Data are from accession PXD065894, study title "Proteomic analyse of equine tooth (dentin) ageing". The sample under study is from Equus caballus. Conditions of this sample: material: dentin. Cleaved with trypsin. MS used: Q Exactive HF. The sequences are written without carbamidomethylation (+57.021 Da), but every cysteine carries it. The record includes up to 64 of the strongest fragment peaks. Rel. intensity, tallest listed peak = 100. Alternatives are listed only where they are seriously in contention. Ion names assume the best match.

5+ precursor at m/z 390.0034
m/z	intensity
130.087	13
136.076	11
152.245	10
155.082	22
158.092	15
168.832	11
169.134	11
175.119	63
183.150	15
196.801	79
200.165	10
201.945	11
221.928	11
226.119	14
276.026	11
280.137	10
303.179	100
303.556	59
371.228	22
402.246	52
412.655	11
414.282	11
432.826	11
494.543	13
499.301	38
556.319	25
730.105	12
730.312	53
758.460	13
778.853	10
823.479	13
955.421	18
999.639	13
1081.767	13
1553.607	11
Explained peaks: 155.082 [internal GP], 158.092 [y1-NH3], 175.119 [y1], 226.119 [internal AGP], 303.179 [y3], 402.246 [y4], 499.301 [y5], 556.319 [y6], 730.312 [b8], 823.479 [y9], 955.421 [b11]
Leading candidate: SGDRGEAGPAGPAGPIGPVGAR
Match confidence: 90%
Other candidates: nothing close
Modifications: none; Formula: C81H132N28O28; Theoretical neutral mass: 1944.9766 Da; Explained intensity: 51%; Cleavages seen: 8 of 21; Taxon: Equus caballus; Neutral mass: 1944.981 Da